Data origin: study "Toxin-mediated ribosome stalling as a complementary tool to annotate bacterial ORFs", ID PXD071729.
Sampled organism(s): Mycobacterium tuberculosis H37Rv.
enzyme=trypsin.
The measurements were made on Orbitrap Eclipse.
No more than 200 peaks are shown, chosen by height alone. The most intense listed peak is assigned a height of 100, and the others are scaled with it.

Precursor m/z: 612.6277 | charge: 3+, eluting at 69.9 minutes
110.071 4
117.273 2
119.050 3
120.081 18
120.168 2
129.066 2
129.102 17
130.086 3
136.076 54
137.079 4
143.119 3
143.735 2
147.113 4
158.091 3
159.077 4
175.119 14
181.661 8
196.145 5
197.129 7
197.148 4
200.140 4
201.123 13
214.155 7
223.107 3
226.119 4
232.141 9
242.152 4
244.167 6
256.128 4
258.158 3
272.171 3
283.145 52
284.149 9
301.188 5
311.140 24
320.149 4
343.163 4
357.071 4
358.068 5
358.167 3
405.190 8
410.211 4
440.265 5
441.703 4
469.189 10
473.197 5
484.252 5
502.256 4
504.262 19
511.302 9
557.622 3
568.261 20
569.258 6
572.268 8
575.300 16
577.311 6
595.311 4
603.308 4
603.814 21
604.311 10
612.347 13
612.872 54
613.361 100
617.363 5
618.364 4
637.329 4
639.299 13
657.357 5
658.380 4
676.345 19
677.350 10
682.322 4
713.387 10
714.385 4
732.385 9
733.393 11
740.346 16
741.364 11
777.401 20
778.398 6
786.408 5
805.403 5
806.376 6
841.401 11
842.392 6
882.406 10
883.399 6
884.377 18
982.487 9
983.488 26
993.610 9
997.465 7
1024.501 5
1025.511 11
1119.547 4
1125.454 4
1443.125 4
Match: YFVDKNDLTTAVM(ox)M(ox)R
Conf.: 0.99
Also possible: none
PTMs: oxidation on M13 and oxidation on M14; Chemical formula: C79H126N20O26S2; Monoisotopic mass: 1834.8594 Da; Precursor mass error: +1.0 ppm; Share of listed intensity explained: 36%; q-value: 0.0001; Order not fixed by the main ion series: Y1-F2, D4-D7
Interpreted peaks: 175.119 is y1+ | 469.189 is y3+ | 568.261 is y4+ | 639.299 is y5+ | 320.149 is y5++ | 740.346 is y6+ | 841.401 is y7+ | 311.140 is b2+ | 410.211 is b3+ | 882.406 is b7+ | 441.703 is b7++ | 158.091 is y1-NH3+ | 258.158 is y2-CH4SO+ | 405.190 is y3-CH4SO+ | 504.262 is y4-CH4SO+ | 575.300 is y5-CH4SO+ | 676.345 is y6-CH4SO+ | 1119.547 is y10-CH4SO+ | 283.145 is a2+ | 343.163 is int(NDL) | 120.081 is immonium F | 136.076 is immonium Y | 137.079 is immonium Y isotope | 284.149 is a2+ isotope | 677.350 is y6-CH4SO+ isotope